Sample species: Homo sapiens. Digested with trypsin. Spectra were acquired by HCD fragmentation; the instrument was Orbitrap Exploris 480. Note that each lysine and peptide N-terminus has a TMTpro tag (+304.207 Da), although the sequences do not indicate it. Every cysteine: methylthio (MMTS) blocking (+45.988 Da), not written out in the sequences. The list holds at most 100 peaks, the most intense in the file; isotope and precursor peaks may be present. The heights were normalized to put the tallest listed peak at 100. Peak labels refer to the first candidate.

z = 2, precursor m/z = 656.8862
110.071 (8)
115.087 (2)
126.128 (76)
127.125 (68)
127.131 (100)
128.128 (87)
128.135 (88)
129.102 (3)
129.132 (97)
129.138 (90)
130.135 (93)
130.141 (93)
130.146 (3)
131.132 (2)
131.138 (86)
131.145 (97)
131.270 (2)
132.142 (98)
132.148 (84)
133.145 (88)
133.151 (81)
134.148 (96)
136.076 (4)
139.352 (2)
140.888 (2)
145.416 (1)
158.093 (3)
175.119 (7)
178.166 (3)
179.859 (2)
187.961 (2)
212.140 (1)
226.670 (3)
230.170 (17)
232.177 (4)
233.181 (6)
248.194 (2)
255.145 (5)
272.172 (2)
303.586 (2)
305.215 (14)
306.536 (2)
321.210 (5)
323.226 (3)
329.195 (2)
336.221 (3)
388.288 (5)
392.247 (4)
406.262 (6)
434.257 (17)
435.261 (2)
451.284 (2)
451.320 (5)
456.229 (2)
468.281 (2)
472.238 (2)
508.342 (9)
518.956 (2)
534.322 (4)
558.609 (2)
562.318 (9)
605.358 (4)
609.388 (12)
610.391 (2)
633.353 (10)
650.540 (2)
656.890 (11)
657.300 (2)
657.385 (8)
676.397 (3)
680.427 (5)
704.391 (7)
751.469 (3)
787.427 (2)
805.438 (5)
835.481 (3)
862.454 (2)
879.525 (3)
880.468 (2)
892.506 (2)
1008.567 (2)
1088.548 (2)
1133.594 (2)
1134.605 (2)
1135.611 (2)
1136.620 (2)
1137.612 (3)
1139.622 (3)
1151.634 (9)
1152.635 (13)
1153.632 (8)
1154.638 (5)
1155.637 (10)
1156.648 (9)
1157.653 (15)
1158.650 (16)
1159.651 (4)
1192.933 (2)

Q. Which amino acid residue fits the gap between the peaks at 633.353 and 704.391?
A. gap=71.038; residue=alanine (A); residue mass=71.037

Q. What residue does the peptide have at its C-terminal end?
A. Lysine, i.e. K.

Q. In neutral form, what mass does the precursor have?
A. Take the m/z, subtract 1.00728, multiply what remains by 2, and you get 1311.758 Da.

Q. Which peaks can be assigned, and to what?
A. {"451.32": "y(1) +K", "508.34": "y(2) +G", "609.39": "y(3) +T", "680.43": "y(4) +A", "751.47": "y(5) +A", "879.53": "y(6) +Q", "434.26": "b(1) +E", "562.32": "b(2) +Q", "633.35": "b(3) +A", "704.39": "b(4) +A", "805.44": "b(5) +T", "862.45": "b(6) +G", "787.43": "b(5)-18", "406.26": "a(1)", "534.32": "a(2)", "605.36": "a(3)", "676.40": "a(4)", "656.89": "prec(2+)", "305.22": "cleaved tag", "126.13": "reporter ion", "127.13": "reporter ion", "127.13": "reporter ion", "128.13": "reporter ion", "128.14": "reporter ion", "129.13": "reporter ion", "129.14": "reporter ion", "130.14": "reporter ion", "130.14": "reporter ion", "130.15": "reporter ion", "131.13": "reporter ion", "131.14": "reporter ion", "131.15": "reporter ion", "132.14": "reporter ion", "132.15": "reporter ion", "133.15": "reporter ion", "133.15": "reporter ion", "134.15": "reporter ion", "435.26": "b(1) 13C", "610.39": "y(3) 13C"}

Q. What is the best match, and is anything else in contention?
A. EQAATGK
How sure: 99%

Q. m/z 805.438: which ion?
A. The peak at m/z 805.438 is the ion b(5), which here means the first 5 residues (EQAAT), charge 1+.